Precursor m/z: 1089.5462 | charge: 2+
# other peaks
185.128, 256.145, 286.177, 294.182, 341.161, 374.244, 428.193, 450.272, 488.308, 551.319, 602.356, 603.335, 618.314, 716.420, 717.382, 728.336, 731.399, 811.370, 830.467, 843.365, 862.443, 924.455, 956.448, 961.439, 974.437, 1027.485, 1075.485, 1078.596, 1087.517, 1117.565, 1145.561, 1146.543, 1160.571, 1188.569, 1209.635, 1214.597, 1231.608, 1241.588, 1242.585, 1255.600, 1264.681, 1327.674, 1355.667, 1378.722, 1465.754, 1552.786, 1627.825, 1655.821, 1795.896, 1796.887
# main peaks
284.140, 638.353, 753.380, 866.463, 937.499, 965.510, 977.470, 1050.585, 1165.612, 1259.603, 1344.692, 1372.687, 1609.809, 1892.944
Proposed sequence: LQNEQNEIMIPNFYSPLK (60%); alternatively something unlisted (40%)
Measured neutral mass: 2177.078 Da
Matched peaks:
mz,ion
965.510,y8
1078.596,y9
1209.635,y10
717.382,y12-H2O(2+)

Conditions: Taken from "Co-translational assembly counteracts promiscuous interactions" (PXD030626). organism=Saccharomyces cerevisiae. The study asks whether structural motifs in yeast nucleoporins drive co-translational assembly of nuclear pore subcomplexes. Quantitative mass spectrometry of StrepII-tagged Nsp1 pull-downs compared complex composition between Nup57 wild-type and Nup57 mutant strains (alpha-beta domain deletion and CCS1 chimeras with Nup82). Recorded for this sample: material: affinity pull-down eluate. Enzyme: trypsin. Which instrument? Orbitrap Fusion Lumos. Fragment peaks have been charge-reduced to 1+ wherever their charge could be determined.